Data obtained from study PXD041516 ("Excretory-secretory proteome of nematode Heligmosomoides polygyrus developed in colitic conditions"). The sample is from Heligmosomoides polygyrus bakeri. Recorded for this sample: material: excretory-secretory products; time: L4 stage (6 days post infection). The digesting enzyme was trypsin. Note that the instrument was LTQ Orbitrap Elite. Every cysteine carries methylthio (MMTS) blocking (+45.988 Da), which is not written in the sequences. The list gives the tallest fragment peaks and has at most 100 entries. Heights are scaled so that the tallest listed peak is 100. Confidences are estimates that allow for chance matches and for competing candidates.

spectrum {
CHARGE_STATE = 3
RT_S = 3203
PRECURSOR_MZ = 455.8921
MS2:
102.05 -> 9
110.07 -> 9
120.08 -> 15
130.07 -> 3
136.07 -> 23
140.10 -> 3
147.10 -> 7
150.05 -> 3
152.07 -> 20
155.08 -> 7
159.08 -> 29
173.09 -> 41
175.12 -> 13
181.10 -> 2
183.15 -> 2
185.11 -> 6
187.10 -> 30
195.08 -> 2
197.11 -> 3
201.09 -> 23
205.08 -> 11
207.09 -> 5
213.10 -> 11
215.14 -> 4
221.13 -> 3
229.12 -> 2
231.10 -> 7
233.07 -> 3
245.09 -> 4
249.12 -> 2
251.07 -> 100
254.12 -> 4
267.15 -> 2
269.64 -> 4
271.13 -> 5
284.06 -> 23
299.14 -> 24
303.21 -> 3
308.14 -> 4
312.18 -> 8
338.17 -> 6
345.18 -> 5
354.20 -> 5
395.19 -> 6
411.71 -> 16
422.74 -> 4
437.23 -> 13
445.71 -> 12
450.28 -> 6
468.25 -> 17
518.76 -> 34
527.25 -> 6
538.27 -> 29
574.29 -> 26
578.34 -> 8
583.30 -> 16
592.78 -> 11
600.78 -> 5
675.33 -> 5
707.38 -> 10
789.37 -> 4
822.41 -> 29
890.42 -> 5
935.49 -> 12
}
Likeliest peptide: AEETLDEQFKR (confidence 99%)
Modified residues: none | Chemical formula: C58H92N16O22 | Cleavages seen: 8 of 10 | Observed mass: 1364.654 Da | Cleavage: one end was not made by the enzyme
Fragment matches: a2 = 173.09; y6 = 822.41; y9-H2O^2+ = 574.29; b2 = 201.09; y7^2+ = 468.25; y9^2+ = 583.30; y6^2+ = 411.71; Imm-F = 120.08; y1 = 175.12; y7 = 935.49; y5 = 707.38; Imm-E = 102.05; y4 = 578.34; y3 = 450.28; y5^2+ = 354.20; y2 = 303.21